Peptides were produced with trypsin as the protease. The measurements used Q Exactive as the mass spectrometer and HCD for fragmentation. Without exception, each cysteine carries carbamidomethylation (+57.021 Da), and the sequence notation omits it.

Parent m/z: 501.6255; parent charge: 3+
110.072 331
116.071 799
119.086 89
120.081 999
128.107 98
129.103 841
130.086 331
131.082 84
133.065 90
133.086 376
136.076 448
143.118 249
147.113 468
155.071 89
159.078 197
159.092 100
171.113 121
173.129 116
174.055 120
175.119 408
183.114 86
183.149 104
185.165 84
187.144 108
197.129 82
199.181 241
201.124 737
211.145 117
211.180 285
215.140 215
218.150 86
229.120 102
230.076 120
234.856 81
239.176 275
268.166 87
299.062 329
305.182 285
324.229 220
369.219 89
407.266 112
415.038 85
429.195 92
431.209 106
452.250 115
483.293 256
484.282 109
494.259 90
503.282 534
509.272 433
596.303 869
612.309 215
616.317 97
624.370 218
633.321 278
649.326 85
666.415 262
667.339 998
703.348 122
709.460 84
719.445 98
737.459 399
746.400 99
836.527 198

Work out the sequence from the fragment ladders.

Neutral precursor mass: 1501.855 Da, from m/z 501.6255 at charge 3+.

From a start of water plus a proton (19.018), the y ions read from the C-terminal end:
y1 147.113: +128.095 = K
y2 218.150: +71.037 = A
y3 305.182: +87.032 = S
y4 452.250: +147.068 = F
y5 509.272: +57.022 = G
y6 596.303: +87.031 = S
y7 667.339: +71.036 = A
How far from the last y ion to MH+? 835.52 = a gap (residues unknown)

b series from the N-terminal end, starting value H+ (1.007):
b2 211.145: +210.138 = maybe L/I + P; order not shown
b3 324.229: +113.084 = L/I
b 666.415: +342.186 = maybe R + W; order not shown
b 737.459: +71.044 = A
b 836.527: +99.068 = V

From these steps alone: <210.138>L<342.186>AVASGFSAK. I and L are not distinguished.

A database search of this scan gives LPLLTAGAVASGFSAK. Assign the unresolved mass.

The gap of 210.138 is LP, calculated 210.137.
The gap of 342.186 is LTAG, calculated 342.190.
Whole peptide: calculated 1501.850 Da, measured 1501.855.

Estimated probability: 0.99
Peak assignments: {"imm F": 120.081, "y7": 667.339, "y6": 596.303, "y1-H2O": 129.103, "y2-NH3": 201.124, "y1": 147.113, "y5": 509.272, "b8": 737.459, "y1-NH3": 130.086, "y3": 305.182, "b7": 666.415, "int. AV-CO": 143.118, "b3": 324.229, "int. LT": 215.140, "b9": 836.527, "int. AS": 159.078, "int. AV": 171.113, "b2": 211.145, "y4": 452.250, "int. LT-CO": 187.144, "a2": 183.149, "b8-H2O": 719.445, "y2": 218.150, "y7-H2O": 649.326, "a8": 709.460, "int. AS-CO": 131.082, "int. LT-H2O": 197.129}